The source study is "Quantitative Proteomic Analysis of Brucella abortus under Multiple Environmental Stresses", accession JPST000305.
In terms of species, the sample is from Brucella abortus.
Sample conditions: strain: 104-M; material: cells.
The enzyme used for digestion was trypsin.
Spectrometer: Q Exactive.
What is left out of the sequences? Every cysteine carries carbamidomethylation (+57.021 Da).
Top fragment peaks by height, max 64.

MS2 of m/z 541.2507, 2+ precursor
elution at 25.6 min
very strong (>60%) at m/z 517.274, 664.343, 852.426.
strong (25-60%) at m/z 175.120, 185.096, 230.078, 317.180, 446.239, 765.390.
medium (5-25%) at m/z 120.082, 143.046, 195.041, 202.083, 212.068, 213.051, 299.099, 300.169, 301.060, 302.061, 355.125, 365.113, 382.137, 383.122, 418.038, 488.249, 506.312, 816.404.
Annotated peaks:
y1 175.12
y4 446.24
y5 517.27
y6 664.34
y7 765.39
y8 852.43
b2 230.08
y3-NH3 300.17
b2-H2O 212.07
b2-NH3 213.05
b3-H2O 299.10
a2 202.08
imm(F) 120.08
Peptide call: DNSTFAEAAR
P(correct): 99%
Mods: none; Molecular formula: C44H68N14O18; Mass error: +3.0 ppm; Intensity explained: 75%; Cleavages seen: 6 of 9; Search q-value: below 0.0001; From protein: Uncharacterized protein (BruAb2_0445, Q578R5); Position in protein: 87-96; Taxon: Brucella abortus; Precursor neutral mass: 1080.487 Da; Residues the ladder does not order: D1-N2, E7-A9